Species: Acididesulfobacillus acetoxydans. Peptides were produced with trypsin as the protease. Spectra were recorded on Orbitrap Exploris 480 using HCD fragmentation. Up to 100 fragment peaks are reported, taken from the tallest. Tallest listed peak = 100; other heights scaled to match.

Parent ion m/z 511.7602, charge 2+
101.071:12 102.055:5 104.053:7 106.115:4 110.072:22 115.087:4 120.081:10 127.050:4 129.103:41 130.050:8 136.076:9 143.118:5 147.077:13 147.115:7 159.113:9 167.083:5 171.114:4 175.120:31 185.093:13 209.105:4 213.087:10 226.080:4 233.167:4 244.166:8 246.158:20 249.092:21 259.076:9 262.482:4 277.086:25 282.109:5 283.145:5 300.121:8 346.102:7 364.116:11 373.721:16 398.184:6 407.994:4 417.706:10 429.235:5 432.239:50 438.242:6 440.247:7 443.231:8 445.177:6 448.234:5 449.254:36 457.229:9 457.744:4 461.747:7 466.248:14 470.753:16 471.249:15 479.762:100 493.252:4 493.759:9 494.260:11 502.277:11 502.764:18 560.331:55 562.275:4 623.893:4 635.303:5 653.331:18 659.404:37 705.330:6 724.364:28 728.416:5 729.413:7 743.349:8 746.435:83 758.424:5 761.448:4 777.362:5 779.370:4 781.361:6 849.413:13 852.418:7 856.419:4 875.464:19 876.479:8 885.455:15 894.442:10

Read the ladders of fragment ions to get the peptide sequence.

The 2+ precursor ion, m/z 511.7602, has neutral mass 1021.506 Da.

y fragments, read from the C-terminus, starting with one water and one proton (19.018):
y1 175.120: +156.102 = R
y2 246.158: +71.038 = A
y3 432.239: +186.081 = W
y4 560.331: +128.092 = K
y5 659.404: +99.073 = V
y6 746.435: +87.031 = S
Going from the last y ion to the whole peptide (MH+): 276.08 = a gap that could be E + M(+15.99)

From a start of one proton (1.007), the b ions read from the N-terminal end:
b2 277.086: +276.079 = a gap that could be E + M(+15.99)
b3 364.116: +87.030 = S
b 777.362: +413.246 = an unresolved gap
How far from the last b ion to MH+ minus water? 227.14 = a gap that could be A + R, or L/I + N, or Q + V

From these steps alone: <gap 276.079>SVKWAR.

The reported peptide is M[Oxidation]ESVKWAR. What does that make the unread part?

M[Oxidation]E weighs 276.078, for the gap of 276.079.
Total: 1021.502 Da calculated, 1021.506 Da from the precursor.

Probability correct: 99%
Annotated peaks: 175.120 is y1+, 246.158 is y2+, 432.239 is y3+, 560.331 is y4+, 659.404 is y5+, 746.435 is y6+, 373.721 is y6++, 438.242 is y7++, 277.086 is b2+, 364.116 is b3+, 777.362 is b6+, 728.416 is y6-H2O+, 729.413 is y6-NH3+, 429.235 is y7-H2O++, 213.087 is b2-CH4SO+, 259.076 is b2-H2O+, 300.121 is b3-CH4SO+, 445.177 is b4-H2O+, 249.092 is a2+, 479.762 is prec-CH4SO++, 102.055 is immonium E, 104.053 is immonium M